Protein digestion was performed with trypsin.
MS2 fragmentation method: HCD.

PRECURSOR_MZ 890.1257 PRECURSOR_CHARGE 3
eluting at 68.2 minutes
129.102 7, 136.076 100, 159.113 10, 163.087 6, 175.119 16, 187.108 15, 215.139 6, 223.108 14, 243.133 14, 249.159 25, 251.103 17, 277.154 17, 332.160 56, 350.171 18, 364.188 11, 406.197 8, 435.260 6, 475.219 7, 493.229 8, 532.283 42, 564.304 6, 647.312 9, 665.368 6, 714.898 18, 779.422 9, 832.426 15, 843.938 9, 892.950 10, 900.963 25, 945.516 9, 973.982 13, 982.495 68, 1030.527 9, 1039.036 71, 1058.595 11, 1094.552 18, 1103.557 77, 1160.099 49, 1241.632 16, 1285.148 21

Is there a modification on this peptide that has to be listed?
Nope.

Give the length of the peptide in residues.
The peptide is 22 residues long.

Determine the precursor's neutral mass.
A neutral mass of 2667.355 Da follows from (m/z − 1.00728) × 3.

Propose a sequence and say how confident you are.
VSYLEIYNEEVRDLLGKDQTQR
Match confidence: 0.99

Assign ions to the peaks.
immonium Y	136.076
a2	159.113
y1	175.119
b2	187.108
internal LE-CO	215.139
internal SY-CO	223.108
internal LE	243.133
internal YL-CO	249.159
internal SY	251.103
internal YL	277.154
b3-H2O	332.160
b3	350.171
internal SYL	364.188
internal YLE	406.197
internal SYLE	493.229
y4	532.283
y5	647.312
y11²⁺	665.368
y12²⁺	714.898
y13²⁺	779.422
y7	832.426
y14²⁺	843.938
y15²⁺	900.963
y8	945.516
y16-NH3²⁺	973.982
b8	982.495
y17-NH3²⁺	1030.527
y17²⁺	1039.036
y9	1058.595
y18-H2O²⁺	1094.552
y18²⁺	1103.557
y19²⁺	1160.099
y20²⁺	1241.632
y21²⁺	1285.148

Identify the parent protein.
Kinesin-like protein KIF3A (KIF3A, Q9Y496), residues 147 to 168.

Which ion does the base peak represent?
Ion: immonium Y. m/z: 136.076. Corresponds to the immonium ion of tyrosine.